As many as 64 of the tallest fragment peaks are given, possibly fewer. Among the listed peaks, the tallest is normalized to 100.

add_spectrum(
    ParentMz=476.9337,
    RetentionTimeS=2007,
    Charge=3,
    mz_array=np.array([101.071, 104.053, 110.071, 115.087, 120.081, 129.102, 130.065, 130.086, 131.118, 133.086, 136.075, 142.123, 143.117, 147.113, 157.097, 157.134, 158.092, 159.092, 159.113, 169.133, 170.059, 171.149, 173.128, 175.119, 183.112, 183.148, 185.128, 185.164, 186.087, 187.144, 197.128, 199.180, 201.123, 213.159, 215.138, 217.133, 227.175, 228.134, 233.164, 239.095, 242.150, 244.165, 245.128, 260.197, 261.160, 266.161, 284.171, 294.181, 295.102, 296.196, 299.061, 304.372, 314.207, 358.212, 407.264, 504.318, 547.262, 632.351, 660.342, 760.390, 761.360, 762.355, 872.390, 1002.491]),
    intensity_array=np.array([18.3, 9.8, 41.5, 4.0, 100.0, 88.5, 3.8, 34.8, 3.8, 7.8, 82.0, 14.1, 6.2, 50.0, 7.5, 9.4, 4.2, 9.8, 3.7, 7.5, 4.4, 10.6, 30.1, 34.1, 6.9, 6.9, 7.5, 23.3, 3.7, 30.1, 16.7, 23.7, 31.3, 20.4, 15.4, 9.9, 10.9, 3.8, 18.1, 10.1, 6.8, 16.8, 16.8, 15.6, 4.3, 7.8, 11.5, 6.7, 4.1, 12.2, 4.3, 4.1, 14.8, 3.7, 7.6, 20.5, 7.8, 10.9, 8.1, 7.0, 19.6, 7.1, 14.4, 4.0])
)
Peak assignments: immonium Q 101.071, immonium H 110.071, immonium F 120.081, y(1)-H2O+ 129.102, y(1)-NH3+ 130.086, y(1)+ 147.113, a(2)+ 187.144, b(2)-H2O+ 197.128, b(2)+ 215.138, y(2)-H2O+ 266.161, y(2)+ 284.171, b(3)-H2O+ 296.196, b(3)+ 314.207, y(7)+ 761.360, y(8)-NH3+ 872.390, y(9)+ 1002.491
Top candidate: ITVLLQGGDTFHK (prob. 99%)
Modified residues: none | Elemental formula: C65H105N17O19 | Calculated mass: 1427.7773 Da | Precursor mass error: +1.4 ppm | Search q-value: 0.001 | Source protein: Uncharacterized protein (PCOR1329_LOCUS4277, A0ABN9PMD6) | Neutral mass: 1427.779 Da

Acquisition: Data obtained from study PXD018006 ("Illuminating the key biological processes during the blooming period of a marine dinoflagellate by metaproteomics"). Sample from Prorocentrum donghaiense. Proteins were proteolysed with trypsin. Fragment spectra were generated by HCD and measured on Q Exactive HF.